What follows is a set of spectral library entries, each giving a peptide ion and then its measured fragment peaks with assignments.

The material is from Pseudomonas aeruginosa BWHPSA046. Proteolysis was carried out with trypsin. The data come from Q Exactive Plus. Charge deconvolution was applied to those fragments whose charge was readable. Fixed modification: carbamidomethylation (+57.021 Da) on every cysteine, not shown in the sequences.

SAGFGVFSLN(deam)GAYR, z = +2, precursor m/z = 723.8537
101.0724:45
110.0716:118
120.0809:522 = F immonium
127.0867:312
129.1025:118
129.2769:41
130.0653:53
131.0818:148 = a2
136.0758:420 = Y immonium
147.1127:76
159.0772:178 = b2
159.0912:147
171.1130:79
175.1197:119 = y1
177.1028:129 = internal GF-CO
183.1493:67
185.1295:70
197.1291:46
205.0963:49 = internal GF
213.6957:46
216.0983:228 = b3
228.1328:54
230.1147:50
262.1195:110 = internal GFG
270.1460:60
271.1223:43
279.0990:85
331.1758:125
333.1911:49
335.1722:134
359.6286:48
402.1763:84 = b5-H2O
466.2429:391 = y4
501.2441:91 = b6-H2O
505.2792:236
581.2690:336 = y5
640.3486:50
673.8379:50
694.3548:96 = y6
781.3843:403 = y7
928.4537:999 = y8
1027.5251:101 = y9
1084.5465:573 = y10
Reliability: very high, 99%